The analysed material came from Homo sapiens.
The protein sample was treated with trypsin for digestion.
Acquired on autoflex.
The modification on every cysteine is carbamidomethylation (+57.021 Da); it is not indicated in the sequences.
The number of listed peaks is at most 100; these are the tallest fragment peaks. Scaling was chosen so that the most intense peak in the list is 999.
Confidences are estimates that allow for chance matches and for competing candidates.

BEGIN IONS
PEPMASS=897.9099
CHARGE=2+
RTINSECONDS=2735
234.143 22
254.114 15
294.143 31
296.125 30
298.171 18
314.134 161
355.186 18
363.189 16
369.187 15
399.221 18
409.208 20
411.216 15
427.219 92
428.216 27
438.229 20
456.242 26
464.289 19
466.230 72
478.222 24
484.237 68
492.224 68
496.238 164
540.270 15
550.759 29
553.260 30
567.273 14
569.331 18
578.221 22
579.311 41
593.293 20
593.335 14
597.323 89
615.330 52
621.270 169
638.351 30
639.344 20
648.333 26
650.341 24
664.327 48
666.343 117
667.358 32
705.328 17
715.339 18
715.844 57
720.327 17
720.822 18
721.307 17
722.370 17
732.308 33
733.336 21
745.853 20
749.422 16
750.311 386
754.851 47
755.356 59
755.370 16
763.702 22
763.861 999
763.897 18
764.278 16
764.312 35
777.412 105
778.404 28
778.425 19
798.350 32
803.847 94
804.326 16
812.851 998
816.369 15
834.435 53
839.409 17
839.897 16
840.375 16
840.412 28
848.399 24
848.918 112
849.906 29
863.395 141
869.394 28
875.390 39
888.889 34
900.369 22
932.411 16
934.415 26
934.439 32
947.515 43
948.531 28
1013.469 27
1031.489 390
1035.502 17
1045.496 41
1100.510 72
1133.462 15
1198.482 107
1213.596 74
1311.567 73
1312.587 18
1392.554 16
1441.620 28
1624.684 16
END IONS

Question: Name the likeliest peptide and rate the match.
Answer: GLPSELS(ph)PAIEEEESK - near certain

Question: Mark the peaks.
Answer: 234.143 -> y2, 296.125 -> PSE-H2O internal, 314.134 -> PSE internal, 363.189 -> y3, 427.219 -> LPSE internal, 456.242 -> a5, 466.230 -> b5-H2O, 484.237 -> b5, 492.224 -> y4, 550.759 -> y10-H3PO4 2+, 569.331 -> a6, 579.311 -> b6-H2O, 597.323 -> b6, 621.270 -> y5, 666.343 -> b7-H3PO4, 715.339 -> y13-H3PO4 2+, 720.822 -> y12 2+, 732.308 -> y6-H2O, 750.311 -> y6, 763.861 -> y14-H3PO4 2+, 764.312 -> b7, 803.847 -> y14-H2O 2+, 804.326 -> y14-NH3 2+, 812.851 -> y14 2+, 834.435 -> b9-H3PO4, 848.918 -> p-H3PO4 2+, 863.395 -> y7, 869.394 -> y15 2+, 888.889 -> p-H2O 2+, 932.411 -> b9, 934.439 -> y8, 947.515 -> b10-H3PO4, 1013.469 -> y9-H2O, 1031.489 -> y9, 1045.496 -> b10, 1100.510 -> y10-H3PO4, 1198.482 -> y10, 1213.596 -> y11-H3PO4, 1311.567 -> y11, 1624.684 -> y14

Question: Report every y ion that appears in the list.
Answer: y2, y3, y4, y5, y6, y7, y8, y9, y10, y11, y12, y14 and y15.

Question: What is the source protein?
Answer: Inositol 1,4,5-triphosphate receptor associated 1 (IRAG1, Q9Y6F6), residues 475 to 490.

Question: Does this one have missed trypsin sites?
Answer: It has none.